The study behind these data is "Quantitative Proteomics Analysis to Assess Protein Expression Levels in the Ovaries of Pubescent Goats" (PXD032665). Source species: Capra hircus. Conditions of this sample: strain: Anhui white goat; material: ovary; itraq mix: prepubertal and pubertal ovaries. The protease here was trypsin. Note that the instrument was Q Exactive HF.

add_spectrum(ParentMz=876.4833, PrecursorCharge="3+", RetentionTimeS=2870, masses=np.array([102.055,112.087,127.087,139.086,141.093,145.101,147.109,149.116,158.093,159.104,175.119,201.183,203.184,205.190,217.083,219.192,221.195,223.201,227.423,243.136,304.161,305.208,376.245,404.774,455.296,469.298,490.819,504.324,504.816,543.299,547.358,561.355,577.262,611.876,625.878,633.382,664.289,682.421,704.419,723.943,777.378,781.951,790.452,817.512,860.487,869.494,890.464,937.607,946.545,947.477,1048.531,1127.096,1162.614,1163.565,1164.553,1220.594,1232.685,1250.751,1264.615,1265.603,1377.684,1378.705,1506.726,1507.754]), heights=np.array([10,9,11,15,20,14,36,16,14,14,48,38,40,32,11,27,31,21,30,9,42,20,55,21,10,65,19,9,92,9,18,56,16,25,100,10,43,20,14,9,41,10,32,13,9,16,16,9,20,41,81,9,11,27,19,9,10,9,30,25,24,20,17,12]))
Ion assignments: b6^2+ = 625.878; b4^2+ = 504.816; y10 = 1048.531; b3^2+ = 469.298; b5^2+ = 561.355; b1 = 376.245; y1 = 175.119; y6 = 664.289; y2 = 304.161; y7 = 777.378; y9 = 947.477; b9^2+ = 790.452; y12 = 1264.615; y11 = 1163.565; y13 = 1377.684; b2^2+ = 404.774; b7^2+ = 682.421; y14 = 1506.726; b11^2+ = 869.494; y5 = 577.262; y8 = 890.464; y1-17 = 158.093; int(TD) = 217.083; Imm-E = 102.055; int(K(itraq8)EA) = 633.382; b9-17^2+ = 781.951; b8-18^2+ = 723.943; b11-18^2+ = 860.487; b3 = 937.607; Imm-R-17 = 112.087; b6 = 1250.751
Candidate: (itraq8)-AK(itraq8)EALELTDTGLLSGSEER
Estimated confidence: 0.99
Formula: C98[13C]14H191N29[15N]2O40
Monoisotopic mass: 2626.4275 Da
Precursor mass error: +0.2 ppm
Bond coverage: 16 of 18
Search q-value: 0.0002